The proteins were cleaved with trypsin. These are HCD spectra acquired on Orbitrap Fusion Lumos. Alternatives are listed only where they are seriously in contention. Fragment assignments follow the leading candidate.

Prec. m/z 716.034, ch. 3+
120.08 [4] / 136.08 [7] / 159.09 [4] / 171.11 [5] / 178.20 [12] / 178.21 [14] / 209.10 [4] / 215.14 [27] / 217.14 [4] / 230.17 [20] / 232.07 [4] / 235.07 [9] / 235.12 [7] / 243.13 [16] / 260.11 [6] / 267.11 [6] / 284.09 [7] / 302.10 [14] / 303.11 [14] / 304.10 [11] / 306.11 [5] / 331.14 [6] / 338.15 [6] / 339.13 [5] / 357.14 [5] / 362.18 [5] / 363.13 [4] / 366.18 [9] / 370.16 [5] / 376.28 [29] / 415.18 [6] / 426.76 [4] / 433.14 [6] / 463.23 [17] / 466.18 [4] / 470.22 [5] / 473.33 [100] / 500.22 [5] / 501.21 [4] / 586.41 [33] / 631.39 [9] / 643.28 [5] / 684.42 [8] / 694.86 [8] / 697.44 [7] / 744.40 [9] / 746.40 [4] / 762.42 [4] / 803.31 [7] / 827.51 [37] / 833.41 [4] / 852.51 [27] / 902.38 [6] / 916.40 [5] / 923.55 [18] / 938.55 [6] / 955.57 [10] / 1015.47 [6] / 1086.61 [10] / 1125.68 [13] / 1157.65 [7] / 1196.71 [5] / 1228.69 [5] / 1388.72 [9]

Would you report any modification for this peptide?
Yes. On the peptide: carbamidomethylation on C8 and a TMT 6/10/11-plex tag on K17.

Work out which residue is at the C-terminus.
Lysine, written K.

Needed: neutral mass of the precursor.
Subtract 1.00728 from the m/z and multiply the result by 3: 2145.080 Da.

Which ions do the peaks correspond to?
376.28 y1, 473.33 y2, 586.41 y3, 852.51 y5, 426.76 y5++, 923.55 y6, 1086.61 y7, 1157.65 y8, 1228.69 y9, 1388.72 y10, 694.86 y10++, 744.40 y11++, 243.13 b2, 415.18 b4, 697.44 y4-H2O, 215.14 a2, 209.10 int(AH), 232.07 int(C[+57.0215]A), 260.11 int(VC[+57.0215]), 267.11 int(HE), 284.09 int(EGD-H2O), 302.10 int(EGD), 303.11 int(C[+57.0215]AA), 304.10 int(GDM), 331.14 int(VC[+57.0215]A), 338.15 int(AHE), 433.14 int(EGDM), 466.18 int(C[+57.0215]AAY), 501.21 int(YAHE), 136.08 imm. Y, 230.17 whole tag

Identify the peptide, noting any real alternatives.
IEGDMIVC[+57.0215]AAYAHELPK[+229.1629]
Confidence: near certain, 99%

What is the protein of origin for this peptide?
Large ribosomal subunit protein uL18 (Rpl5, P47962), residues 69 to 85.

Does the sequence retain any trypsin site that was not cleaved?
It has none.

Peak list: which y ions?
y1, y2, y3, y5, y6, y7, y8, y9, y10 and y11.

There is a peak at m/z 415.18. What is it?
It is b4 at m/z 415.18: the first 4 residues (IEGD), charge 1+.